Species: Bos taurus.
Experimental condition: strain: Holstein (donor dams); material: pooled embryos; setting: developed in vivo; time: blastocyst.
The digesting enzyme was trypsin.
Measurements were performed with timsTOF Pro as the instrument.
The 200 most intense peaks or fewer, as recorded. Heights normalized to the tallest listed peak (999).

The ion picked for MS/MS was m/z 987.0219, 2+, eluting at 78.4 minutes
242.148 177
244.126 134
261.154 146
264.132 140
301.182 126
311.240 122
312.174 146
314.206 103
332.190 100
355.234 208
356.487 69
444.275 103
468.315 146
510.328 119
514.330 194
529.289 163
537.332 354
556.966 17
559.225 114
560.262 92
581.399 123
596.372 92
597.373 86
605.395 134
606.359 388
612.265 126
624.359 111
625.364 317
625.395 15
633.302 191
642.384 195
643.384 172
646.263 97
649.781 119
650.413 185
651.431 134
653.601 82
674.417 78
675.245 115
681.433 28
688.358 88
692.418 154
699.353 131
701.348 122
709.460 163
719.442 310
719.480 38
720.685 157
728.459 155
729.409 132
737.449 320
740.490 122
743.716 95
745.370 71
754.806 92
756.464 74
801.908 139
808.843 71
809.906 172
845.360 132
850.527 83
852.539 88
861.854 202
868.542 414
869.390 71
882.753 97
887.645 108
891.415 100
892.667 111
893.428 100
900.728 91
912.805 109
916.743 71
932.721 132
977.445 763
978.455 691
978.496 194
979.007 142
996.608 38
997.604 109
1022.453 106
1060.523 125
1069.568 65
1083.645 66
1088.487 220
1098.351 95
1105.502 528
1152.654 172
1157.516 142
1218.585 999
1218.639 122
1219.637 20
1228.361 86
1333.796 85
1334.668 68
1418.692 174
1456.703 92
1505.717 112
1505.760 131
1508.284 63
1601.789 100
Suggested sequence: GAIILSSLLQSSDQEVANK, probability 0.99
Modifications: none
Matched intensity: 44%
Bonds covered: 12 of 18
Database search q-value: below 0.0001
From protein: Pumilio homolog 3 (PUM3, A0AAA9TAH2)
Taxon: Bos taurus
Observed mass: 1972.029 Da
Residues the ladder does not order: G1-I3, S12-D13, Q14-V16, N18-K19
Fragment assignments:
242.148: b_3
244.126: y_2-NH3
261.154: y_2
314.206: internal ILS
332.190: y_3
355.234: b_4
468.315: b_5
537.332: b_6-H2O
624.359: b_7-H2O
642.384: b_7
688.358: y_6
701.348: y_13-NH3²⁺
737.449: b_8-H2O
809.906: y_15²⁺
850.527: b_9-H2O
868.542: b_9
977.445: y_9
978.455: y_9 13C
978.496: precursor-NH3²⁺
996.608: b_10
1083.645: b_11
1088.487: y_10-NH3
1105.502: y_10
1152.654: b_12-H2O
1218.585: y_11
1418.692: y_13
1505.717: y_14
1601.789: y_15-NH3